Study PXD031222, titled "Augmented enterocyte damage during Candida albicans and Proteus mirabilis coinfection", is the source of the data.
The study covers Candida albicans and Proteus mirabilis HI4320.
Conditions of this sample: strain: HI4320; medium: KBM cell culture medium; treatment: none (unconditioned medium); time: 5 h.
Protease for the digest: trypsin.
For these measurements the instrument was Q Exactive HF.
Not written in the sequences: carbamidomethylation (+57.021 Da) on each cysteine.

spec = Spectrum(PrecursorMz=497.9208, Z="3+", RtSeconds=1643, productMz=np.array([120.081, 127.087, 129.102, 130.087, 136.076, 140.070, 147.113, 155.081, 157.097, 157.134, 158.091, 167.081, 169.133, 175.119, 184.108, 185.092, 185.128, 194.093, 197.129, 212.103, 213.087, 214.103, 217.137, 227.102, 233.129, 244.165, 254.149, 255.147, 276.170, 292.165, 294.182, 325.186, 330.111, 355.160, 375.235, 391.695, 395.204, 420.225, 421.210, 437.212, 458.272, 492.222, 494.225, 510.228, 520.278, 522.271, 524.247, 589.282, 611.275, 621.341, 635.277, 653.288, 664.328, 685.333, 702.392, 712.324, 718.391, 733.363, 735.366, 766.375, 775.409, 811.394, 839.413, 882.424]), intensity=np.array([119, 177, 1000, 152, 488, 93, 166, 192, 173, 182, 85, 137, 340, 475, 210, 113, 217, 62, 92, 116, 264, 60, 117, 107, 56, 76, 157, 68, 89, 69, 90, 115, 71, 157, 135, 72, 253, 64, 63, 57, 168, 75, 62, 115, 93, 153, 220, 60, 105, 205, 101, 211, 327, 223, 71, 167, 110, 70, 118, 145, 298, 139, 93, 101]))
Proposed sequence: PVGAPDYKPEQYK 85%; anything else 15%
Elemental formula: C69H102N16O21; Calculated mass: 1490.7405 Da; Precursor mass error: +0.0 ppm; Share of listed intensity explained: 33%; Bond coverage: 5 of 12; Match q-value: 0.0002; Source protein: Trigger factor (tig, B4EU52); Precursor neutral mass: 1490.741 Da; Cleavage: one end was not made by the enzyme; Order not shown by the fragments: P1-V2, P5-K8, P9-Y12
Identified fragments:
129.102,y1-H2O
130.087,y1-NH3
136.076,imm Y
147.113,y1
169.133,a2
197.129,b2
254.149,b3
292.165,y2-H2O
325.186,b4
355.160,int(PEQ)
420.225,y3-H2O
421.210,y3-NH3
664.328,y5
811.394,b8-NH3